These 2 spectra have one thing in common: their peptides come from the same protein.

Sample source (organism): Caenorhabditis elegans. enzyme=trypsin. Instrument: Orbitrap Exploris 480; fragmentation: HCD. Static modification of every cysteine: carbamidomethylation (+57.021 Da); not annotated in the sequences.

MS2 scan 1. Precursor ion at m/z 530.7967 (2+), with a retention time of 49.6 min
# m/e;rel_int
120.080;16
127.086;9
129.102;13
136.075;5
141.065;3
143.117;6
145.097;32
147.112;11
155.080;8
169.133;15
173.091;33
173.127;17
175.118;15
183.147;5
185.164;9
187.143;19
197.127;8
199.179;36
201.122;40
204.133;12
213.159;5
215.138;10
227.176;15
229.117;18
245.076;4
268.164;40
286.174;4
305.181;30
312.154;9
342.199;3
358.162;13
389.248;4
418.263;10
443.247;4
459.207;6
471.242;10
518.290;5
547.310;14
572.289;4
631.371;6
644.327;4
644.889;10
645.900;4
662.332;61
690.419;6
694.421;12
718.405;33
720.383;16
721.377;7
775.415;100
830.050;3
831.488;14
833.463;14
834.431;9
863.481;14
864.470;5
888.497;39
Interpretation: ATILDEITGK (almost certain, 99%)
Identified fragments: y7 (775.415), y6 (662.332), internal LD-CO (201.122), b3-H2O (268.164), y8 (888.497), internal IL-CO (199.179), b2 (173.091), a2 (145.097), y3 (305.181), internal TI-CO (187.143), internal LD (229.117), internal IL (227.176), y5 (547.310), internal LDE (358.162), y1-H2O (129.102), y2 (204.133), y1 (147.112), y4 (418.263), internal ILDE (471.242), internal TI (215.138), b2-H2O (155.080), internal TI-H2O (197.127), internal DEIT (459.207), y6-H2O (644.327), internal DE (245.076), internal TILD (443.247), b3 (286.174), internal ILD (342.199)

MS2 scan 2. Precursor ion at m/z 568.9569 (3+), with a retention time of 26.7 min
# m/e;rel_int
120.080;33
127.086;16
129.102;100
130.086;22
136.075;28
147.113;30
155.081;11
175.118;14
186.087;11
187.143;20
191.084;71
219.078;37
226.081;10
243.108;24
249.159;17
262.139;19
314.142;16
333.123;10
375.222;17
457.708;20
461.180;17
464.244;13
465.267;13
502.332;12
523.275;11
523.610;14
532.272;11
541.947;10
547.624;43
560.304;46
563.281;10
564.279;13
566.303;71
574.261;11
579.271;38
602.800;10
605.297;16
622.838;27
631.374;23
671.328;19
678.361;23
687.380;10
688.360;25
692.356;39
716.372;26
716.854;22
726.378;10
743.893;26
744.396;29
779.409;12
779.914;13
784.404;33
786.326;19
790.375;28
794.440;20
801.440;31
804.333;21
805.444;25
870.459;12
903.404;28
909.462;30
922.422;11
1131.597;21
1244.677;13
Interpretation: M(+15.99)ANQISDKLQGQLDK (almost certain, 99%)
Identified fragments: y1-H2O (129.102), a2 (191.084), y10^2+ (566.303), y5 (560.304), precursor-CH4SO^3+ (547.624), b2 (219.078), y7-NH3 (784.404), y7 (801.440), y1 (147.113), y13^2+ iso1 (744.396), y11^2+ (622.838), y13^2+ (743.893), y6 (688.360), internal NQ (243.108), y12-NH3^2+ (678.361), y1-NH3 (130.086), y10 (1131.597), y6-NH3 (671.328), y2 (262.139), y3 (375.222), b4 (461.180), internal ANQ (314.142), b10-H2O^2+ (564.279), y14^2+ iso1 (779.914), y8^2+ (465.267), y11 (1244.677), y14^2+ (779.409), internal AN (186.087), b2-CH4SO (155.081), b5 (574.261), b3 (333.123), precursor-NH3^3+ (563.281)

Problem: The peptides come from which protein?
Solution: Lysosome-Related Organelle protein (lro-1, Q23179).

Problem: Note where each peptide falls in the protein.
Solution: MANQISDKLQGQLDK (283-297), ATILDEITGK (329-338).

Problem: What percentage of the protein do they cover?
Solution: The coverage comes to 25 of 414 residues, or 6%.